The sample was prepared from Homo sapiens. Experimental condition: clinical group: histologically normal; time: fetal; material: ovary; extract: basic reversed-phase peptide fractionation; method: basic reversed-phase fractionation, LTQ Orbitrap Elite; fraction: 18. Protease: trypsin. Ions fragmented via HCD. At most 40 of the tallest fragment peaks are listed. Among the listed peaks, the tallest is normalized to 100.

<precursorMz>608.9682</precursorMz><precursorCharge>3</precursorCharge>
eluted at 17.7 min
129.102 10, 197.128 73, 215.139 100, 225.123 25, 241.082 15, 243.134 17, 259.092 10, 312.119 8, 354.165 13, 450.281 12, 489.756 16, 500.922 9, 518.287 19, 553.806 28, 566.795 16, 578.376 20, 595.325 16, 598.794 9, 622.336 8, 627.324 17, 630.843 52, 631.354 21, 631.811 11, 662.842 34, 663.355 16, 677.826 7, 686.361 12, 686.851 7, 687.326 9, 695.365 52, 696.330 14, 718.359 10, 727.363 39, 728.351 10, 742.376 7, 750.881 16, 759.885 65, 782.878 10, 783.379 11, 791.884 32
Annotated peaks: 215.139 a2, 759.885 y13-CH4SO²⁺, 695.365 y12-CH4SO²⁺, 630.843 y11-CH4SO²⁺, 727.363 y12²⁺, 662.842 y11²⁺, 791.884 y13²⁺, 553.806 y9²⁺, 225.123 b2-H2O, 578.376 y4, 518.287 y8²⁺, 243.134 b2, 627.324 y10²⁺, 595.325 y10-CH4SO²⁺, 241.082 int EE-H2O, 354.165 b3-H2O, 450.281 y3, 783.379 y13-H2O²⁺ 13C, 259.092 int EE, 718.359 y12-H2O²⁺, 782.878 y13-H2O²⁺, 129.102 y1-H2O
Plausible peptides:
* ELEEAM(+15.99)AGERDKFRK (99%)
Molecular formula: C76H125N23O27S; Backbone bonds with an ion: 8 of 14; Protein's organism: Homo sapiens; Precursor neutral mass: 1823.883 Da; Stretches of unproven order: E1-L2, G8-D11, F13-K15